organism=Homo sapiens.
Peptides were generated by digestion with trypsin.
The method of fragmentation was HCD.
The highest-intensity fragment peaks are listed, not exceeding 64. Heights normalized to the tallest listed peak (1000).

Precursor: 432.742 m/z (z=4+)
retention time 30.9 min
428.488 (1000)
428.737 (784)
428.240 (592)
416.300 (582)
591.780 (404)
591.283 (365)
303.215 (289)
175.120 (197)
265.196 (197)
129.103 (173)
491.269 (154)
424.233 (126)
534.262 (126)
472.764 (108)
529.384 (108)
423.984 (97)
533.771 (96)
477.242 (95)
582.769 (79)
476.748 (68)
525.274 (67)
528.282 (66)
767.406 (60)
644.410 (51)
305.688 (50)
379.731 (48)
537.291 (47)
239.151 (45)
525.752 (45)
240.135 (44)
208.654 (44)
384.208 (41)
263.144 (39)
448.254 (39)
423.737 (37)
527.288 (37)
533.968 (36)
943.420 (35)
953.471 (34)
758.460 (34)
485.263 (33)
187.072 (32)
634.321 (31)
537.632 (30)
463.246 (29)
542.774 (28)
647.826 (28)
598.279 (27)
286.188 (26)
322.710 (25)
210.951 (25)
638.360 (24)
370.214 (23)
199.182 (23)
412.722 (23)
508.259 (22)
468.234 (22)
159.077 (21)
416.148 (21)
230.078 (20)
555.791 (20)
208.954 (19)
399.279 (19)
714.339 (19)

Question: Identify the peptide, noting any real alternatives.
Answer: QKERLEGENDLLKR - 99%

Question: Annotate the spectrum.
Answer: 428.488 (precursor-NH3++++), 428.737 (precursor-NH3++++ 13C), 428.240 (precursor-H2O++++), 416.300 (y3), 591.780 (b10-NH3++), 591.283 (b10-H2O++), 303.215 (y2), 175.120 (y1), 265.196 (y4++), 491.269 (y12+++), 534.262 (b9-NH3++), 472.764 (y8++), 529.384 (y4), 533.771 (b9-H2O++), 477.242 (b8-NH3++), 476.748 (b8-H2O++), 525.274 (b4-NH3), 528.282 (y9-H2O++), 767.406 (b6-NH3), 644.410 (y5), 379.731 (y6++), 239.151 (b2-H2O), 240.135 (b2-NH3), 208.654 (y3++), 384.208 (b6-NH3++), 263.144 (b4-NH3++), 448.254 (y11+++), 533.968 (y13+++), 953.471 (b8-NH3), 758.460 (y6), 187.072 (int. EG), 542.774 (b9++), 647.826 (b11-H2O++), 286.188 (y2-NH3), 322.710 (y5++), 638.360 (b5-NH3), 412.722 (b7-NH3++), 159.077 (int. EG-CO), 230.078 (int. ND)

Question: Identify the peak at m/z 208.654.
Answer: m/z 208.654 is labelled y3++, which refers to the last 3 residues (LKR), charge 2+.

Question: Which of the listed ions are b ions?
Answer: b9.

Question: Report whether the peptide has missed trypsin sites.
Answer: 3 in total, after K2, R4 and K13.